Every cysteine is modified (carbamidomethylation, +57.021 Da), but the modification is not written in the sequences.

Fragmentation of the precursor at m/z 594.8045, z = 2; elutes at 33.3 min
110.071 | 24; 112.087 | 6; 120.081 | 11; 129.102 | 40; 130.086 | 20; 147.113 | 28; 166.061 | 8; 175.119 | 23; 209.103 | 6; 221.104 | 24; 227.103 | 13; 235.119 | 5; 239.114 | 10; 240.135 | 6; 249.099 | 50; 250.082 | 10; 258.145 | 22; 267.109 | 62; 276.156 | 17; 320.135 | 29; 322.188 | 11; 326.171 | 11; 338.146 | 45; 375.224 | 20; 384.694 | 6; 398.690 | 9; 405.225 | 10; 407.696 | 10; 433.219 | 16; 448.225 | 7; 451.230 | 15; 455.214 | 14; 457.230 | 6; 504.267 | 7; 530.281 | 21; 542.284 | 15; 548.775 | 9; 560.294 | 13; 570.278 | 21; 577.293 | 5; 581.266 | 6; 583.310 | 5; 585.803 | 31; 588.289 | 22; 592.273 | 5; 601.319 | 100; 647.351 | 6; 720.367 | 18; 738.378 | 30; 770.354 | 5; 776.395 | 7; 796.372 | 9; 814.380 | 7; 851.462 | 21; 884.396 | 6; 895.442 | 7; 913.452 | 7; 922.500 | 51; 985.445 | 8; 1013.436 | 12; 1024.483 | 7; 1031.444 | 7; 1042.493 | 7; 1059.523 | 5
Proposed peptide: EHALHPEVEK
Chance of being right: 99%
PTMs: none | Molecular formula: C52H81N15O17 | Monoisotopic mass: 1187.5935 Da | Explained intensity: 81% | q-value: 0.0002 | Measured neutral mass: 1187.594 Da
Fragment ions: 110.071 [imm. H], 129.102 [y1-H2O], 130.086 [y1-NH3], 147.113 [y1], 209.103 [internal-HA], 227.103 [internal-PE], 235.119 [internal-HP], 239.114 [a2], 249.099 [b2-H2O], 258.145 [y2-H2O], 267.109 [b2], 276.156 [y2], 320.135 [b3-H2O], 322.188 [internal-HAL], 326.171 [internal-PEV], 338.146 [b3], 375.224 [y3], 398.690 [b7-H2O++], 407.696 [b7++], 433.219 [b4-H2O], 448.225 [b8-H2O++], 451.230 [b4], 455.214 [internal-PEVE], 457.230 [b8++], 504.267 [y4], 530.281 [y9++], 560.294 [a5], 570.278 [b5-H2O], 583.310 [y5-H2O], 585.803 [precursor-H2O++], 588.289 [b5], 601.319 [y5], 720.367 [y6-H2O], 738.378 [y6], 796.372 [b7-H2O], 814.380 [b7], 851.462 [y7], 895.442 [b8-H2O], 913.452 [b8], 922.500 [y8], 1024.483 [b9-H2O], 1042.493 [b9]

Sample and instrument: Digestion of the proteins employed trypsin. How were the spectra acquired? On Orbitrap Exploris 480, using HCD.